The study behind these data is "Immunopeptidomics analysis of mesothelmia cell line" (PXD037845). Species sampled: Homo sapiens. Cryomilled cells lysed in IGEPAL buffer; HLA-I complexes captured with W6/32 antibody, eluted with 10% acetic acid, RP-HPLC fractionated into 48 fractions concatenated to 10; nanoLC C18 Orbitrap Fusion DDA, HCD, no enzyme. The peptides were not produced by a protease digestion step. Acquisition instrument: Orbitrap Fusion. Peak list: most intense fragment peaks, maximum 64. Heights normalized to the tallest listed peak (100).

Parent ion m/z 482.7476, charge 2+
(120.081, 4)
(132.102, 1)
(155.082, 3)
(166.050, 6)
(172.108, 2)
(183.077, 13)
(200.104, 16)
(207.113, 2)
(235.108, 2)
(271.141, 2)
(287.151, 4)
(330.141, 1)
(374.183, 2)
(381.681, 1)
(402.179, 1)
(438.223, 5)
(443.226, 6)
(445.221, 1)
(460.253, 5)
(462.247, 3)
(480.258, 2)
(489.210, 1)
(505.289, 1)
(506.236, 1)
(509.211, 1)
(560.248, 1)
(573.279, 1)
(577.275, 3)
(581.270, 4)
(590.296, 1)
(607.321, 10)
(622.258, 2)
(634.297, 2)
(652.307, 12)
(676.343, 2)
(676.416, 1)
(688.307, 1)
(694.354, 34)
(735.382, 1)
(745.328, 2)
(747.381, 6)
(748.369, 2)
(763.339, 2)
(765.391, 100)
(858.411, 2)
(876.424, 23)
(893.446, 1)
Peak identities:
* 132.10 = y1 +L
* 460.25 = y4 +RDG
* 607.32 = y5 +F
* 694.35 = y6 +S
* 765.39 = y7 +A
* 893.45 = y8 +Q
* 200.10 = b2 +AQ
* 271.14 = b3 +A
* 443.23 = y4-NH3
* 590.30 = y5-NH3
* 676.34 = y6-H2O
* 747.38 = y7-H2O
* 748.37 = y7-NH3
* 876.42 = y8-NH3
* 438.22 = y8-H2O 2+
* 183.08 = b2-NH3
* 172.11 = a2
* 207.11 = int. SF-CO
* 235.11 = int. SF
* 462.25 = int. ASFR
* 506.24 = int. SFRD
* 120.08 = F immonium
Candidates: {"AQASFRDGL": "99%"}
Modified residues: none
Mass error: +3.4 ppm
Backbone bonds with an ion: 6 of 8
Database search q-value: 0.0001
From protein: Vacuolar ATPase assembly protein VMA22 (VMA22, Q96NT0)
Residues: 137-145
Measured neutral mass: 963.481 Da